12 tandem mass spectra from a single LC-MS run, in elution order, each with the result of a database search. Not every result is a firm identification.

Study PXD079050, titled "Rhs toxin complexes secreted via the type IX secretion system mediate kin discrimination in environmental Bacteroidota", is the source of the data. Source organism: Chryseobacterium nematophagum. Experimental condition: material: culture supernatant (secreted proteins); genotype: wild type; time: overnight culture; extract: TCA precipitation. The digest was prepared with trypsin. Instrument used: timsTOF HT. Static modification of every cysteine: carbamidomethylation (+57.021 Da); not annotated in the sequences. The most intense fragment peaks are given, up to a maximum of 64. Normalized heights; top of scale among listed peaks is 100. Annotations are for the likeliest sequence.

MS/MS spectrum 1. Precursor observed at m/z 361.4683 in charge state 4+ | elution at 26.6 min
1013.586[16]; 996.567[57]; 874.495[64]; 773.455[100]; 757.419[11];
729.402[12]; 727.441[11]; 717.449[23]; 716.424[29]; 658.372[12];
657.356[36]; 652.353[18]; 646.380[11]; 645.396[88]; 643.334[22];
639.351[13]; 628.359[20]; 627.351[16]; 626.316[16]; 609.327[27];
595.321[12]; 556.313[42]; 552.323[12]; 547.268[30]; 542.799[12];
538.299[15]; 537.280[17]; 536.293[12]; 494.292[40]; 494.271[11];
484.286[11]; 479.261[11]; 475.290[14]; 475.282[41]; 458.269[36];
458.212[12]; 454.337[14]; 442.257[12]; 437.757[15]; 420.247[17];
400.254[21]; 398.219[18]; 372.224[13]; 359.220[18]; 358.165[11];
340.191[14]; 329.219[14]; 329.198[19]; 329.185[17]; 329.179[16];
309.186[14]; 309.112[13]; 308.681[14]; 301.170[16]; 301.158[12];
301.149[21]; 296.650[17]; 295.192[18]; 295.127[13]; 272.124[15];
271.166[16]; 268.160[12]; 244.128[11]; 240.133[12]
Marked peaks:
329.179	y3-H2O
329.185	int(KEA)
437.757	y9^2
458.269	y4-NH3
475.290	y4
494.292	y10^2
542.799	y11-H2O^2
628.359	y6-NH3
645.396	y6
716.424	y7
727.441	b7
773.455	y8
874.495	y9
Plausible peptides:
#1 LVKDLTGAGLKEAK, probable
Calculated monoisotopic mass: 1441.8504 Da
Species: Chryseobacterium nematophagum
Order taken from the database: L1-D4, G9-L10, K11-K14

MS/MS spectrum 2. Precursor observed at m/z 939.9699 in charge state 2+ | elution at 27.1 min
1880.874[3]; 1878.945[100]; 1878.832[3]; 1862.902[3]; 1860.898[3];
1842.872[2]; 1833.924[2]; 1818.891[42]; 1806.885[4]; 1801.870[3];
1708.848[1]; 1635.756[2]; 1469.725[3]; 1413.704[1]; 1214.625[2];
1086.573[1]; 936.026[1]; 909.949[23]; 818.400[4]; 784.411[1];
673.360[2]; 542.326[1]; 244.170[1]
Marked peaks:
244.170	y2
542.326	b5
818.400	b16^2
1635.756	b16
1708.848	y16
1878.945	p
Plausible peptides:
#1 GLKKDGDEFTGGTITDPK, uncertain

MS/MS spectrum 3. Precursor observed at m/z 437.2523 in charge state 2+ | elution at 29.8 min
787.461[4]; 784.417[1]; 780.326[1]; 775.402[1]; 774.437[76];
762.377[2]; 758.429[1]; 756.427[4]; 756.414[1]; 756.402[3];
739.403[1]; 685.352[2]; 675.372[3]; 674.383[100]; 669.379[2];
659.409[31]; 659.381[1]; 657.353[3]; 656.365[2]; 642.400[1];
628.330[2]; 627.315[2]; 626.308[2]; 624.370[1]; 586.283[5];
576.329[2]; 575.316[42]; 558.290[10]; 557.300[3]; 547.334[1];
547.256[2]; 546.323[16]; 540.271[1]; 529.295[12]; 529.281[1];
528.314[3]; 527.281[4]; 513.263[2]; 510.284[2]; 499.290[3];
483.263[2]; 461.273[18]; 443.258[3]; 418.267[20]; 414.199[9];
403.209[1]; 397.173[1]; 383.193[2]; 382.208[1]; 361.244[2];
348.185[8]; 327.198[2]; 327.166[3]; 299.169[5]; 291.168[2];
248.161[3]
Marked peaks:
248.161	y2
299.169	int(LQG)
361.244	y3
414.199	int(DLQG)
418.267	y4
513.263	b5
528.314	y5-H2O
529.295	y5-NH3
546.323	y5
659.409	y6
756.427	y7-H2O
774.437	y7
Plausible peptides:
#1 VDLQGITK, favoured
#2 VDLQGLTK, outside chance
I/L variants: identical fragment masses.

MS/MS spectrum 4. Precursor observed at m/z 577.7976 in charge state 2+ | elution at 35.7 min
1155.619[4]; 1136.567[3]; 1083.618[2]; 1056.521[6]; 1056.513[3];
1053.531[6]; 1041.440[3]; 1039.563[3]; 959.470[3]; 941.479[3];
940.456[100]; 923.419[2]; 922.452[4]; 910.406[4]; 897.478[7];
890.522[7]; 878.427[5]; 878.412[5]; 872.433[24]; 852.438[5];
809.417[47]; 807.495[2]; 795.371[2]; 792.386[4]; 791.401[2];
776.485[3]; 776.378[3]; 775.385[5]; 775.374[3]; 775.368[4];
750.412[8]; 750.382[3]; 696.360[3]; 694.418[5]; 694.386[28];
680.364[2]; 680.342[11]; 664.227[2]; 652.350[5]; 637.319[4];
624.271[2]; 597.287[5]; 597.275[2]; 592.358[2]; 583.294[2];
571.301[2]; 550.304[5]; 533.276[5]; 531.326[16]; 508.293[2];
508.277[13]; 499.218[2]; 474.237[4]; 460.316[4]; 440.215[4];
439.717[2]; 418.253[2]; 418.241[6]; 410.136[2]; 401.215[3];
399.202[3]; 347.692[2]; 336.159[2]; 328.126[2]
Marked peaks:
401.215	y3-NH3
410.136	int(MDY)
418.241	y3
531.326	y4
624.271	b5
694.386	y5
791.401	y6-H2O
792.386	y6-NH3
809.417	y6
922.452	y7-H2O
923.419	y7-NH3
940.456	y7
1053.531	y8
Plausible peptides:
#1 TIMDYIKDR, secure
Calculated monoisotopic mass: 1153.5801 Da
Order taken from the database: K7-R9
Probable second peptide in the scan: VKVQHIANPPADGSSIAYTLVK/4 at m/z 577.82, with y4 460.316, b5 592.358, y6 694.418, y7 807.495, b8 890.522

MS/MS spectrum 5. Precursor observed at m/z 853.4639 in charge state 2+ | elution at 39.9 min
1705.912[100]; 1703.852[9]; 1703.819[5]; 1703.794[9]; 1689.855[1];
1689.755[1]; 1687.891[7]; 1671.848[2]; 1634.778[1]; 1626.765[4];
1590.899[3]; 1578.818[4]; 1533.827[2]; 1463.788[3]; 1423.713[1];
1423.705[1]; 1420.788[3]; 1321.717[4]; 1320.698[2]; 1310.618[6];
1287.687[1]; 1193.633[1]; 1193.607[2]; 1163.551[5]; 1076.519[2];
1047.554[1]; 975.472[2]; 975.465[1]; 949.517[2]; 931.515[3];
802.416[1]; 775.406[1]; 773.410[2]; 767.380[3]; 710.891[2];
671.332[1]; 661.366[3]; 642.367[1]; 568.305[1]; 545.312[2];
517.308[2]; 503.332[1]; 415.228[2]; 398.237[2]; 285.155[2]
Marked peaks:
503.332	y4
642.367	b6-H2O
661.366	y11^2
710.891	y12^2
775.406	b7
931.515	y8
1193.607	y10
1321.717	y11
1420.788	y12
1590.899	y14
1705.912	p
Plausible peptides:
#1 DGIVKFDGELESLKR, probable
Calculated monoisotopic mass: 1704.9046 Da
Species: Chryseobacterium nematophagum
Order taken from the database: G2-I3, F6-D7, G8-E11, S12-R15

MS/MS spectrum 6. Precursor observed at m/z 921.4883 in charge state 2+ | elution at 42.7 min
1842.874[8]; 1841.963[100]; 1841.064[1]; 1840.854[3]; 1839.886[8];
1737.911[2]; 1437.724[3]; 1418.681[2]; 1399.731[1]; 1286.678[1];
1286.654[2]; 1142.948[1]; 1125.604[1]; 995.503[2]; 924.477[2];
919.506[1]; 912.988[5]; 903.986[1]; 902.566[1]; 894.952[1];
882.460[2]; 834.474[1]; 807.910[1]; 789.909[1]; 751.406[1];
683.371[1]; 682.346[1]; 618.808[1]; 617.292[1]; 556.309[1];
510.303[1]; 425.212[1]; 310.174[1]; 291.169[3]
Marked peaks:
291.169	y3
425.212	b4-H2O
556.309	b5
682.346	y6
807.910	y14^2
912.988	p-NH3^2
924.477	y8
995.503	y9
1286.654	y11
1399.731	y12
1841.963	p
Plausible peptides:
#1 NLNTIYKAEIYDLSGK, probable
Calculated monoisotopic mass: 1840.9571 Da
Species: Chryseobacterium nematophagum
Order taken from the database: N1-L2, N3-T4, Y6-K7, E9-I10, Y11-L13, S14-K16

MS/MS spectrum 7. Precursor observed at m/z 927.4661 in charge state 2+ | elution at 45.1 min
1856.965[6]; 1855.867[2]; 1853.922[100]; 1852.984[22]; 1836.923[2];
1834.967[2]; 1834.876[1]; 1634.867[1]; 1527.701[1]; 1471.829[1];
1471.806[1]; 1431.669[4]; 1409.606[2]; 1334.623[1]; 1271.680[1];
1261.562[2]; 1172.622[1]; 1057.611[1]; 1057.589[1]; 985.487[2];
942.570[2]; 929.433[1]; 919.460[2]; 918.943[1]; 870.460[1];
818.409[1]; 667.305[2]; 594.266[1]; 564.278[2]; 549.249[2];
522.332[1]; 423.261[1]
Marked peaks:
423.261	y3
522.332	y4
594.266	b5
818.409	y13^2
870.460	y7
918.943	p-NH3^2
985.487	y8
1261.562	b10
1431.669	b12
1527.701	b13-NH3
1853.922	p
Plausible peptides:
#1 FANNFFKDNYAVIYK, probable
Calculated monoisotopic mass: 1852.9148 Da
Order taken from the database: F1-A2, N3-F5, F6-K7, N9-Y10, I13-K15

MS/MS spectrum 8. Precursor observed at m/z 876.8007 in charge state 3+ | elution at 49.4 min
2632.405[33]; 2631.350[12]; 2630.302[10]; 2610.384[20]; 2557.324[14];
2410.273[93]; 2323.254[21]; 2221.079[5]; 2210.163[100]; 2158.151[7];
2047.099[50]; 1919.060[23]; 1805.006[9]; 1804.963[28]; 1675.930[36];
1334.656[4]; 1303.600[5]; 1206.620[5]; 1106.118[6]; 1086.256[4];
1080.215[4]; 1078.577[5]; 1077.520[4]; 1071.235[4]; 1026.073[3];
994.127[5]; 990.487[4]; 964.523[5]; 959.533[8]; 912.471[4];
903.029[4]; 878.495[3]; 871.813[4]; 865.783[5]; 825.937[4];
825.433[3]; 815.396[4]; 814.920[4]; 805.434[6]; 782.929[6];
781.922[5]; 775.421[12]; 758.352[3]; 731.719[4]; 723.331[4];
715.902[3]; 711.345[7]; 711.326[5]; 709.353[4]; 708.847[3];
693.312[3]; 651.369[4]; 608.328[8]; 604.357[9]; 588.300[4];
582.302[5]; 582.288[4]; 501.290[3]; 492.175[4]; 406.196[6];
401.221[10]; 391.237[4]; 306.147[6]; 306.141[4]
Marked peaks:
306.147	b3
401.221	b4-H2O
406.196	int(LYE)
582.288	b5
608.328	y5
651.369	y11-H2O^2
693.312	b6-H2O
711.326	b6
715.902	y12-NH3^2
781.922	y13^2
959.533	y16^2
964.523	y8
1078.577	y9
1675.930	y14
1804.963	y15
2047.099	y17
2158.151	b18
2210.163	y18
2323.254	y19
2410.273	y20
2557.324	y21
Plausible peptides:
#1 AFSLYELELDQIKNDLKHAPQR, secure
Calculated monoisotopic mass: 2627.3708 Da
Species: Chryseobacterium nematophagum
Order taken from the database: D10-K13, D15-K17, A19-R22

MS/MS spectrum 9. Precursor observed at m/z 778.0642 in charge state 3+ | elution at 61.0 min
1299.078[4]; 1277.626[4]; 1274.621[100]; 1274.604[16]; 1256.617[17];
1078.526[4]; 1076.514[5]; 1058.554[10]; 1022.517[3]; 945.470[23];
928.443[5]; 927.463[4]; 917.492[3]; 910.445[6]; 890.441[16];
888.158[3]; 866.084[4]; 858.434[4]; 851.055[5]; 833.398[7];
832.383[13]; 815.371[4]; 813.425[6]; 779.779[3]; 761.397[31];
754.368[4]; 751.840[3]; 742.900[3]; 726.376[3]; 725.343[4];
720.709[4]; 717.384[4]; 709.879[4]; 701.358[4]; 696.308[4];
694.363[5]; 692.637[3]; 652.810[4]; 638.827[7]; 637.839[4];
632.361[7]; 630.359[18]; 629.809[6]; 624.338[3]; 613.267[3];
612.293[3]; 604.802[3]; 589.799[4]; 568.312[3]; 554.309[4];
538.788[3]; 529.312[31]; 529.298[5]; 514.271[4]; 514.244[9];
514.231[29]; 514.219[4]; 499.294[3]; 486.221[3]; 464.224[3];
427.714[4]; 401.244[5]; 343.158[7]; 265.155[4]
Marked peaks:
265.155	y5^2
514.231	int(PTWE)
514.271	b5-H2O
529.312	y5
630.359	y6
694.363	y12^2
761.397	y7
815.371	b8-NH3
832.383	b8
890.441	y8
927.463	b9-H2O
928.443	b9-NH3
945.470	b9
1058.554	b10
1076.514	y9
1256.617	y11-H2O
1274.621	y11
Plausible peptides:
#1 MSSILANDLIPTWEMTPSVAR, probable
Calculated monoisotopic mass: 2331.1603 Da
Species: Chryseobacterium nematophagum
Order taken from the database: M1-D8, P11-T12, P17-R21

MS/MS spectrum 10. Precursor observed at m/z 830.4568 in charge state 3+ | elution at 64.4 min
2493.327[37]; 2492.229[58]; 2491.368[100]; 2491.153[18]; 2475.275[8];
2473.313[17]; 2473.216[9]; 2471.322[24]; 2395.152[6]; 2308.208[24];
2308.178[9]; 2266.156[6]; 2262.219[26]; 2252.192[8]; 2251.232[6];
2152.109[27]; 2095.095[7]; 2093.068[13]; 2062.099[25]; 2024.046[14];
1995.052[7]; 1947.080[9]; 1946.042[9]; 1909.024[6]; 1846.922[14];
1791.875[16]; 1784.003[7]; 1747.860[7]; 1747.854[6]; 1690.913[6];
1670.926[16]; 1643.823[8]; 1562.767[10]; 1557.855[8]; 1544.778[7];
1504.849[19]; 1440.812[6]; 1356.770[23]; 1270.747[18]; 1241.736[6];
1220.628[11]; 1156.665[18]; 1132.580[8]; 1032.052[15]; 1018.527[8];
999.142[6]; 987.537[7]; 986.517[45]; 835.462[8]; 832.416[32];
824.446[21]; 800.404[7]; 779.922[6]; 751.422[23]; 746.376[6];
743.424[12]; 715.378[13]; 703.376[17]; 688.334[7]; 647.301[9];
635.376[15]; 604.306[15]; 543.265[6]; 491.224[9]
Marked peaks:
688.334	b6-H2O
715.378	y13^2
824.446	p-H2O^3
1270.747	b11
1557.855	y14
1670.926	y15
1784.003	y16
1947.080	y17
2062.099	y18
2262.219	y20
Plausible peptides:
#1 LNSIDYLLKPILDEDLSSAIEK, probable
Calculated monoisotopic mass: 2488.3312 Da
Order taken from the database: L1-N2, S3-I4, P10-I11, L12-K22
Probable second peptide in the scan: KLAASEKSEVIISFPNSEGILEK/3 at m/z 830.45, with y9 986.517, b11 1156.665, y11 1220.628, b13 1356.770

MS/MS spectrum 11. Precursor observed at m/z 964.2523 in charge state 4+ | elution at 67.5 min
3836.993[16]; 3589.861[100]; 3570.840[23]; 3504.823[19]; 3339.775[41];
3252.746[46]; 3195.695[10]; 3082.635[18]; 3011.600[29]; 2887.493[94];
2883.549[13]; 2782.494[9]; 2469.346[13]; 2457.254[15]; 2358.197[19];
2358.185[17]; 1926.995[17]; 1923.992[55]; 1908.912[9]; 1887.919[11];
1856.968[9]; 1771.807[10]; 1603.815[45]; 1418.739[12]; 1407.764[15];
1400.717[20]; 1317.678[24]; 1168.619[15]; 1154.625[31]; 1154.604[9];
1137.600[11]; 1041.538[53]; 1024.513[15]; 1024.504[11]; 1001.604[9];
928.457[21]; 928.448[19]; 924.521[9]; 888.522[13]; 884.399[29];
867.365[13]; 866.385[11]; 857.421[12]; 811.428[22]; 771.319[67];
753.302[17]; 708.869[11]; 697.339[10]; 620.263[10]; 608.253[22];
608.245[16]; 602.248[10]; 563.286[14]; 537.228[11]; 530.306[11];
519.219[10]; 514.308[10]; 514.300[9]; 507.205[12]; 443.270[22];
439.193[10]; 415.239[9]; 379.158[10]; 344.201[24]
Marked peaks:
602.248	b5
888.522	y9
1001.604	y10
1856.968	y17
2469.346	y23
2782.494	y26
2883.549	y27
3011.600	y28
3082.635	y29
3195.695	y30
3252.746	y31
3339.775	y32
3589.861	y34
Plausible peptides:
#1 TYSYSGLAQTVVDGKNTLVLDTEYAYIALSDKGVAK, probable
Calculated monoisotopic mass: 3852.9673 Da
Order taken from the database: T1-Y2, S3-Y4, V11-D13, G14-V19, L20-Y26, A28-K36

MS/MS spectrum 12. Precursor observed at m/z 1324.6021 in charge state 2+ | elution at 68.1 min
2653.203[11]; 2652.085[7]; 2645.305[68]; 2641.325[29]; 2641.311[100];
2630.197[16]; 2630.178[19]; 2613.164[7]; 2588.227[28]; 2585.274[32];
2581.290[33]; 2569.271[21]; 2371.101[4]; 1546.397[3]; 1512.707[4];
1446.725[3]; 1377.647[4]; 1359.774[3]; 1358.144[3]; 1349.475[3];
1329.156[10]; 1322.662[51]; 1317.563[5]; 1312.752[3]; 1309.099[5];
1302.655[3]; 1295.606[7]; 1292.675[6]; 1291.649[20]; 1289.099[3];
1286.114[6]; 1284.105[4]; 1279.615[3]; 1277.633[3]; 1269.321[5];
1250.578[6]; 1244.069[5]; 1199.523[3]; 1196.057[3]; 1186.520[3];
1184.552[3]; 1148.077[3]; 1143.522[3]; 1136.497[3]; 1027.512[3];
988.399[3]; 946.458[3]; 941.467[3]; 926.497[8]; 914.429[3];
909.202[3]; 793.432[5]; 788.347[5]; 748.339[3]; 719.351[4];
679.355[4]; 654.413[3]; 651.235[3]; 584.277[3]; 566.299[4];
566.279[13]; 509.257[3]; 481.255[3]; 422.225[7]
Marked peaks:
422.225	y4
509.257	y5
566.279	y6
584.277	b5
679.355	y7
748.339	y14-NH3^2
1027.512	y10
1136.497	b10
1186.520	y22^2
1377.647	b12
1512.707	y14
Plausible peptides:
#1 YLSYGYSSSQIQEDSFNIGSTSSK, probable
Calculated monoisotopic mass: 2647.1926 Da
Species: Chryseobacterium nematophagum
Order taken from the database: Y1-L2, S3-G5, Y6-Q10, I11-Q12, E13-D14, S15-N17, T21-K24